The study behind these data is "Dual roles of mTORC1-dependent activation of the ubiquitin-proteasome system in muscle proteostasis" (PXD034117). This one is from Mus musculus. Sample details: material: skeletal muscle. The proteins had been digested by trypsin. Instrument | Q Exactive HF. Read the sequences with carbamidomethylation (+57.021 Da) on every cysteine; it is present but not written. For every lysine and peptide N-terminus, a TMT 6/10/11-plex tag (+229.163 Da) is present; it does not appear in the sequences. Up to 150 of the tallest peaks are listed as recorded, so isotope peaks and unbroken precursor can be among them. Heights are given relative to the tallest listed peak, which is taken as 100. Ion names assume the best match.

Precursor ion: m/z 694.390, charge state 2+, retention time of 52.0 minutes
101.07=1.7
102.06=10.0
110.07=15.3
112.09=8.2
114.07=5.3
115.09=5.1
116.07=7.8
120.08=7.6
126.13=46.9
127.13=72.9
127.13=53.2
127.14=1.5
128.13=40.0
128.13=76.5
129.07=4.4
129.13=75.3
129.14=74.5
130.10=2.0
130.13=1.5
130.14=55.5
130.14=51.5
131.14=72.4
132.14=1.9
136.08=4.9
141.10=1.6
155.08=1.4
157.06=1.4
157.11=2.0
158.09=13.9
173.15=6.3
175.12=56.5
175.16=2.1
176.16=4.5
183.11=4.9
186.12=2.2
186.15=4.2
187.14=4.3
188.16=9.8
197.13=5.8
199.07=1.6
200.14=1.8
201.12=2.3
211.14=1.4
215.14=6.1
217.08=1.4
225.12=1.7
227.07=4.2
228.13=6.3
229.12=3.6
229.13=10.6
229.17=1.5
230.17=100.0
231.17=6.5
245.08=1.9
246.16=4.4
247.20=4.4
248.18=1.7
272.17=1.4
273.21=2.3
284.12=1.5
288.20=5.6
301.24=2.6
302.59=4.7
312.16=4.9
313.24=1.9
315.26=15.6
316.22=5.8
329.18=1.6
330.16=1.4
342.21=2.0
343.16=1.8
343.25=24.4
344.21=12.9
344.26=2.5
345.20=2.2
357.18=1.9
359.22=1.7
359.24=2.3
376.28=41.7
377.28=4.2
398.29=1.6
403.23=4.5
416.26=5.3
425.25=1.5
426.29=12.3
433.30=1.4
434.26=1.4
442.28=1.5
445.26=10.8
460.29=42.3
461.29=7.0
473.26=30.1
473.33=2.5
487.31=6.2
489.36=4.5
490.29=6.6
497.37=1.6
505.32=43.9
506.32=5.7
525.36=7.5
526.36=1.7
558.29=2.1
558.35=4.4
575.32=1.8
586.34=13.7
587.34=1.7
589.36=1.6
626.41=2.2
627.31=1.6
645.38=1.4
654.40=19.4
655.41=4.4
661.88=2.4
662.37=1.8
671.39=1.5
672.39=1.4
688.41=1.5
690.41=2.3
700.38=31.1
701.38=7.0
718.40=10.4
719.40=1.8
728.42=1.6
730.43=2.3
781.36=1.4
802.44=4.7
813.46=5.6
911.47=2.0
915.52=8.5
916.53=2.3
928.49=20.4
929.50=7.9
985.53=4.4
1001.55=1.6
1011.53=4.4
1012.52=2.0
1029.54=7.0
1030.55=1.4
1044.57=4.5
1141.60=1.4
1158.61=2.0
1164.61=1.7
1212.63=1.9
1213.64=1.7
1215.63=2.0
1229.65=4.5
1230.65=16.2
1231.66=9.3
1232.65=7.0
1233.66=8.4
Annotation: imm(E) 102.06, imm(R-NH3) 112.09, reporter ion 126.13, reporter ion 127.13, reporter ion 127.13, reporter ion 127.14, reporter ion 128.13, reporter ion 128.13, reporter ion 129.13, reporter ion 129.14, reporter ion 130.13, reporter ion 130.14, reporter ion 130.14, reporter ion 131.14, reporter ion isotope 132.14, y1-H2O 157.11, y1-NH3 158.09, y1 175.12, y2-NH3 229.13, intact tag 230.17, intact tag isotope 231.17, y2 246.16, int(IDT-H2O) 312.16, a1 316.22, int(IDT) 330.16, y3-NH3 342.21, int(NID) 343.16, b1 344.21, int(EIN) 357.18, y3 359.24, y4-H2O 442.28, a2 445.26, y4 460.29, y4 isotope 461.29, b2 473.26, y5-NH3 558.29, a3 558.35, y5 575.32, b3 586.34, b3 isotope 587.34, a4 672.39, b4 700.38, b4 isotope 701.38, y7 802.44, b5 813.46, b6-NH3 911.47, y8 915.52, y8 isotope 916.53, b6 928.49, b6 isotope 929.50, a7 1001.55, b7-H2O 1011.53, b7 1029.54, b7 isotope 1030.55, y9 1044.57
Call: NEINIDTLAR (confidence 99%)
Theoretical neutral mass: 1386.7670 Da
Species: Mus musculus
Residues the ladder does not order: none